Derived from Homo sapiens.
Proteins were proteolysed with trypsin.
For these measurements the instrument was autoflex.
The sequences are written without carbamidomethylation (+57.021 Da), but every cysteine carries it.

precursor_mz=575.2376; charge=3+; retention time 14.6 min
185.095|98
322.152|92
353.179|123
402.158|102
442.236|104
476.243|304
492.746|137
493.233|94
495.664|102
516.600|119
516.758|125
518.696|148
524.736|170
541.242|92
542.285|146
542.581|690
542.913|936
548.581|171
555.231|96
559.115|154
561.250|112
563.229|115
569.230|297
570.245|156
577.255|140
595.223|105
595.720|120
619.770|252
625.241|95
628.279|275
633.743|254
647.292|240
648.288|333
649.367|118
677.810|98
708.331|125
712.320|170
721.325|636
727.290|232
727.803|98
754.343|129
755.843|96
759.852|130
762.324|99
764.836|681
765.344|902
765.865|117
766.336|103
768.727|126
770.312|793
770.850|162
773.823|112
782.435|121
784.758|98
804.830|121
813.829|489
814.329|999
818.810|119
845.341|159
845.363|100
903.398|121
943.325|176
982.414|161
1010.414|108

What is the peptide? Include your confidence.
PSSVSSVHS(+79.97)EGDYHR, probability 99%

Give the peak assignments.
647.292 = y5 | 943.325 = y7 | 633.743 = y10(2+) | 770.312 = y13(2+) | 813.829 = y14(2+) | 185.095 = b2 | 625.241 = b12(2+) | 845.363 = y7-98 | 982.414 = y8-98 | 541.242 = y9-98(2+) | 628.279 = y11-98(2+) | 677.810 = y12-98(2+) | 721.325 = y13-98(2+) | 764.836 = y14-98(2+) | 804.830 = y14-18(2+) | 353.179 = b4-18 | 542.581 = p-98(3+) | 569.230 = p-18(3+) | 542.913 = p-98(3+) iso1 | 765.344 = y14-98(2+) iso1

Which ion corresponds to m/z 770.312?
That peak, m/z 770.312, is y13(2+): the last 13 residues (SVSSVHSEGDYHR), charge 2+.

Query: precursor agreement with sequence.
Calculation gives m/z 575.2406, hence an error of -5.2 ppm.